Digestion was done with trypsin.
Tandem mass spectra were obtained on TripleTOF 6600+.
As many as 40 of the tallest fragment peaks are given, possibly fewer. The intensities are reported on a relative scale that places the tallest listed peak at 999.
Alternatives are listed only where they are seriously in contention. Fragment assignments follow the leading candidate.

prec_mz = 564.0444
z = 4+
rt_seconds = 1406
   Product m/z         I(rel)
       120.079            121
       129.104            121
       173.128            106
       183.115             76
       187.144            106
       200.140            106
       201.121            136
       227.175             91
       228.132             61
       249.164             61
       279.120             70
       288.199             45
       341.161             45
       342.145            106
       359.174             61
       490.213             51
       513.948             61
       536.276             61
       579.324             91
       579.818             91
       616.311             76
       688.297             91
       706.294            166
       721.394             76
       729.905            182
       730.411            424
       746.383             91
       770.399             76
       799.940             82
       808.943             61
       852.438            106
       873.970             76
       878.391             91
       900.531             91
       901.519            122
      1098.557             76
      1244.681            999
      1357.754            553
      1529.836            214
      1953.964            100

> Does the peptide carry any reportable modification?
Yes, the peptide is modified: carbamidomethylation on C17.

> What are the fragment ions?
900.531 y7; 579.324 y9++ +QE; 1244.681 y10 +S; 1357.754 y11 +L; 729.905 y12++ +T; 1529.836 y13 +A; 808.943 y14++ +S; 228.132 b2 +QV; 359.174 b3 +M; 490.213 b4 +M; 721.394 y12-NH3++; 799.940 y14-H2O++; 873.970 y15-NH3++; 341.161 b3-H2O; 342.145 b3-NH3; 706.294 b6-H2O; 878.391 b8-H2O; 200.140 a2; 173.128 int. LS-CO; 201.121 int. LS; 120.079 imm(F)

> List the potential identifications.
QVMMFSATLSQEIRPVC(cam)KK - confident, 99%